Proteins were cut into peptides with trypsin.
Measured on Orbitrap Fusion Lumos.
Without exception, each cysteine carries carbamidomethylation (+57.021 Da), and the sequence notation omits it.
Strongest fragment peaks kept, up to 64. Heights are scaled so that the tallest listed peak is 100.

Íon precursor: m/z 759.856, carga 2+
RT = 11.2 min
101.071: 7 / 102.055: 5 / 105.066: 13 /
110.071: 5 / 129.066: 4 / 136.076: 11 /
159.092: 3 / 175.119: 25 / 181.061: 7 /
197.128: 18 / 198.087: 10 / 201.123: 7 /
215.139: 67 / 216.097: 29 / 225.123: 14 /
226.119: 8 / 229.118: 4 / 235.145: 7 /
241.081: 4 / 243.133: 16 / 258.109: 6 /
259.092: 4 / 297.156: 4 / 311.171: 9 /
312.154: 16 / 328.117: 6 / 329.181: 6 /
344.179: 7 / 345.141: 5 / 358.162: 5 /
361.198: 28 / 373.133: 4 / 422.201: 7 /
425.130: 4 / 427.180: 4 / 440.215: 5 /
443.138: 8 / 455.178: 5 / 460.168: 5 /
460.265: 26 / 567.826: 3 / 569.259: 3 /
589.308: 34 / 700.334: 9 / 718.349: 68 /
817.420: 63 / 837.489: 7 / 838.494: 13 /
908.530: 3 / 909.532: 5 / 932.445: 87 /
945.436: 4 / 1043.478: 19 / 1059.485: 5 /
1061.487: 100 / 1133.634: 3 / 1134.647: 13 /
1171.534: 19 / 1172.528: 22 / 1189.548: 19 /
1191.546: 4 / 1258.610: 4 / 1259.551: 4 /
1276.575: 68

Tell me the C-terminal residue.
R (arginine).

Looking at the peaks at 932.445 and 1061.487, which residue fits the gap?
Between the peaks lies a gap of 129.042, matching glutamate (E), for which the residue mass is 129.043.

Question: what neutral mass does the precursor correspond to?
The m/z less the proton mass (1.00728), all multiplied by 2, is 1517.697 Da.

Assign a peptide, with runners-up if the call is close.
ELSQEDVEEVWR
Match probability: 0.99

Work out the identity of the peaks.
175.12 = y1, 361.20 = y2, 460.27 = y3, 589.31 = y4, 718.35 = y5, 817.42 = y6, 932.45 = y7, 1061.49 = y8, 1189.55 = y9, 1276.58 = y10, 243.13 = b2, 700.33 = y5-H2O, 1043.48 = y8-H2O, 1171.53 = y9-H2O, 1172.53 = y9-NH3, 1259.55 = y10-NH3, 225.12 = b2-H2O, 312.15 = b3-H2O, 440.22 = b4-H2O, 569.26 = b5-H2O, 102.06 = a1, 215.14 = a2, 198.09 = internal SQ-H2O, 201.12 = internal LS, 216.10 = internal SQ, 229.12 = internal VE, 241.08 = internal EE-H2O, 258.11 = internal QE, 259.09 = internal EE, 311.17 = internal LSQ-H2O, 329.18 = internal LSQ, 345.14 = internal SQE, 358.16 = internal VEE, 373.13 = internal QED, 460.17 = internal SQED, 101.07 = imm(Q), 159.09 = imm(W)

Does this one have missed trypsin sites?
None.

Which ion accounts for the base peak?
Assignment for m/z 1061.487: y8, i.e. the last 8 residues (EDVEEVWR), charge 1+.

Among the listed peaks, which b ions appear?
b2.